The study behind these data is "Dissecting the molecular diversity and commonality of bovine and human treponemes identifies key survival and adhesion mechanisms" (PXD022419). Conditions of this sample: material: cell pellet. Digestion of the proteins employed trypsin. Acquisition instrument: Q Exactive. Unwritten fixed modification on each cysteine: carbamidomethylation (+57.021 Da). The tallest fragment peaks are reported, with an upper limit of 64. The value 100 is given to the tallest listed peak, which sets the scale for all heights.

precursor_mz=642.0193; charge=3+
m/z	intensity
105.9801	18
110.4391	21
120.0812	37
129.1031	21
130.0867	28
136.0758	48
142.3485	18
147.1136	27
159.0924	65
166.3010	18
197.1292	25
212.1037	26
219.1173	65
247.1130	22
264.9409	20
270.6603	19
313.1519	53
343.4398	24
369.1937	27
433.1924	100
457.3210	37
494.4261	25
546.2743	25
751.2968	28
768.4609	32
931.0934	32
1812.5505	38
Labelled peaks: [(147.11, "y(1)"), (768.46, "y(7)"), (247.11, "b(2)"), (433.19, "b(3)"), (546.27, "b(4)"), (129.10, "y(1)-H2O"), (130.09, "y(1)-NH3"), (369.19, "b(3)-CH4SO"), (219.12, "a(2)"), (197.13, "int. PV"), (212.10, "int. PN"), (313.15, "int. PNT"), (159.09, "imm. W")]
Top candidate: M[+15.9949]VWIPVTQGGAPNTPLVK (confidence 90%)
Formula: C88H142N22O24S | Monoisotopic mass: 1923.0288 Da | Error: +3.8 ppm | Cleavages seen: 5 of 17 | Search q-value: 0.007 | Source protein: Ion-translocating oxidoreductase complex subunit C (rnfC, A0AA87NSQ2) | Location: 33-50